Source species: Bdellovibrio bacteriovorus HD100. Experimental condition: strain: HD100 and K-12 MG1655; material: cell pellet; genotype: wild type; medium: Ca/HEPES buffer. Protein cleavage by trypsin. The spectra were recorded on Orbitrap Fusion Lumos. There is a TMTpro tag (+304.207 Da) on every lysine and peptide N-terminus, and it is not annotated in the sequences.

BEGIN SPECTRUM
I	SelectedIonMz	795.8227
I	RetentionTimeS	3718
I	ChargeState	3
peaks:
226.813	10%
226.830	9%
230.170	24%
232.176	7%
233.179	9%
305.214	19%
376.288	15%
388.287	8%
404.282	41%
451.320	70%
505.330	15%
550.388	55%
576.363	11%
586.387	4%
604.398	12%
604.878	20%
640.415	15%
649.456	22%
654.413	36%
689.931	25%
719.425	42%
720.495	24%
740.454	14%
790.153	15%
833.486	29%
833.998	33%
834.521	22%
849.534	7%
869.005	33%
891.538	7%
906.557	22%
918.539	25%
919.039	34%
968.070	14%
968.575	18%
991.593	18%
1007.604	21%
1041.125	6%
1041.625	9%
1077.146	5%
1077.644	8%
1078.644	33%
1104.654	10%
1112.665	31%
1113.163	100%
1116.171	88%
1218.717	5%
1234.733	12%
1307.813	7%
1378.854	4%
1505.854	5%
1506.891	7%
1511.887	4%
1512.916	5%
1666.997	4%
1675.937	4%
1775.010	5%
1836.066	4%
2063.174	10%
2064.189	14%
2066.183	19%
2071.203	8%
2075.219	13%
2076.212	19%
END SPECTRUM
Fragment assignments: 451.32 y1, 550.39 y2, 649.46 y3, 720.50 y4, 849.53 y5, 906.56 y6, 1007.60 y7, 1078.64 y8, 1234.73 y10, 891.54 y12^2, 991.59 y14^2, 404.28 b1, 505.33 b2, 604.40 b3, 719.43 b4, 576.36 b5^2, 604.88 b6^2, 1307.81 b7, 654.41 b7^2, 1378.85 b8, 689.93 b8^2, 740.45 b9^2, 833.49 b11^2, 869.01 b12^2, 1836.07 b13, 918.54 b13^2, 968.07 b14^2, 586.39 b3-18, 376.29 a1, 790.15 precursor-17^3, 305.21 whole tag, 919.04 b13^2 isotope, 968.58 b14^2 isotope
Candidates, best first: {"VTVDKGVATGEAVVK": "99%"}
Modifications: only the fixed ones
Formula: C88[13C]21H188N20[15N]6O31
Precursor error: +0.1 ppm
Cleavages seen: 14 of 14
Protein's organism: Bdellovibrio bacteriovorus
Precursor neutral mass: 2384.446 Da